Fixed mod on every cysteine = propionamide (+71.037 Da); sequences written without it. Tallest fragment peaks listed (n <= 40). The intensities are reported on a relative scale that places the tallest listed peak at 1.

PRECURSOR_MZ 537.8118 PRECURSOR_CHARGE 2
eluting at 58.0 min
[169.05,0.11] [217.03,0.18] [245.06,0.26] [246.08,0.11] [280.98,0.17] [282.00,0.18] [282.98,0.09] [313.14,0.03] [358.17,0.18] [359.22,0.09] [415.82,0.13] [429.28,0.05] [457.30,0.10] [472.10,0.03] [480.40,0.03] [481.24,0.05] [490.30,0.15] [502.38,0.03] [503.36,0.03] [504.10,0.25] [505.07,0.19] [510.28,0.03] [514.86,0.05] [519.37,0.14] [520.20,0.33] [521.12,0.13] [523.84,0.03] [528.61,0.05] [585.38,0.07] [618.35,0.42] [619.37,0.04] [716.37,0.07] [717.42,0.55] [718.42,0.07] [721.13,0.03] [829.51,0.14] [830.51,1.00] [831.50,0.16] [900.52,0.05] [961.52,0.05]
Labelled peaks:
359.22,y3
490.30,y4
618.35,y5
717.42,y6
830.51,y7
415.82,y7(2+)
961.52,y8
481.24,y8(2+)
245.06,b2
358.17,b3
457.30,b4
585.38,b5
716.37,b6
829.51,b7
900.52,b8
217.03,a2
429.28,a4
619.37,y5 iso1
718.42,y6 iso1
831.50,y7 iso1
Call: IMIVQMLAR
Confidence: confident, 99%
Modified residues: none
Calculated monoisotopic mass: 1073.6089 Da
Precursor mass error: +0.1 ppm
Backbone bonds with an ion: 8 of 8
Measured neutral mass: 1073.609 Da
Order not shown by the fragments: none

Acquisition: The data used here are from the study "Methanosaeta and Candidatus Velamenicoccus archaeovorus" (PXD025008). Conditions of this sample: run type: fraction series; organism: Methanosaeta and Candidatus Velamenicoccus archaeovorus (enrichment culture); material: cells; medium: methanogenic medium with limonene as carbon source; extract: 10 000 S pellet (10kS cells); fraction: gel slice 02. The digesting enzyme was trypsin. Spectra were acquired by CID fragmentation; the instrument was LTQ Orbitrap Velos. Fragment masses are of low resolution, good to about 0.5 m/z.